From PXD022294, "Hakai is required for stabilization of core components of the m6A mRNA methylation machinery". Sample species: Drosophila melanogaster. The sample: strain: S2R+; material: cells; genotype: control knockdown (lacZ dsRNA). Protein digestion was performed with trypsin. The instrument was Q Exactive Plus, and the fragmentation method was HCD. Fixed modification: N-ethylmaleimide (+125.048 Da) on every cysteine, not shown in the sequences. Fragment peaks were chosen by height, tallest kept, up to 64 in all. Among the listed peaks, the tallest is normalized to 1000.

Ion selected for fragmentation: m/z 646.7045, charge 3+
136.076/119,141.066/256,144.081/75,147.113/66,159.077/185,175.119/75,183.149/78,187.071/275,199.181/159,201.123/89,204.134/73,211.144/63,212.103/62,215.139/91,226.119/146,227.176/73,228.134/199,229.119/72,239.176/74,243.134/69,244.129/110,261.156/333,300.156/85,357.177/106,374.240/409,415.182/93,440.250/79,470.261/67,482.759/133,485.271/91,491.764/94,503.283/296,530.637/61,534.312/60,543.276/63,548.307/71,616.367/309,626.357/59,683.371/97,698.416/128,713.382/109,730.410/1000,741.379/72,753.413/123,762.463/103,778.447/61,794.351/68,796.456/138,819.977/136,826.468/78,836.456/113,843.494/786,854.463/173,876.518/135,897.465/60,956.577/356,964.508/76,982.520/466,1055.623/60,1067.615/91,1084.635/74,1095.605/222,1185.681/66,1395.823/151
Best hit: ADIDKPLTQLLNLELGGK
How sure: confident
PTMs: none
Cleavages seen: 15 of 17
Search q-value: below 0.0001
Observed mass: 1937.092 Da
Residues the ladder does not order: A1-D2, P6-L7
Peaks accounted for: 147.113 = y(1), 159.077 = a(2), 183.149 = int. PL-28, 187.071 = b(2), 199.181 = int. LL-28, 201.123 = int. DI-28, 204.134 = y(2), 211.144 = int. PL, 215.139 = int. LT, 227.176 = int. LL, 228.134 = int. LN, 229.119 = int. DI, 243.134 = int. LE, 244.129 = y(3)-17, 261.156 = y(3), 300.156 = b(3), 357.177 = int. NLE, 374.240 = y(4), 415.182 = b(4), 440.250 = int. PLTQ, 470.261 = int. LNLE, 482.759 = b(9)-18(2+), 485.271 = y(5)-18, 491.764 = b(9)(2+), 503.283 = y(5), 534.312 = y(10)-17(2+), 543.276 = b(5), 548.307 = b(10)(2+), 616.367 = y(6), 698.416 = y(13)(2+), 713.382 = y(7)-17, 730.410 = y(7), 753.413 = b(7), 762.463 = y(14)(2+), 819.977 = y(15)(2+), 826.468 = y(8)-17, 836.456 = b(8)-18, 843.494 = y(8), 854.463 = b(8), 876.518 = y(16)(2+), 956.577 = y(9), 964.508 = b(9)-18, 982.520 = b(9), 1067.615 = y(10)-17, 1084.635 = y(10), 1095.605 = b(10), 1185.681 = y(11), 1395.823 = y(13)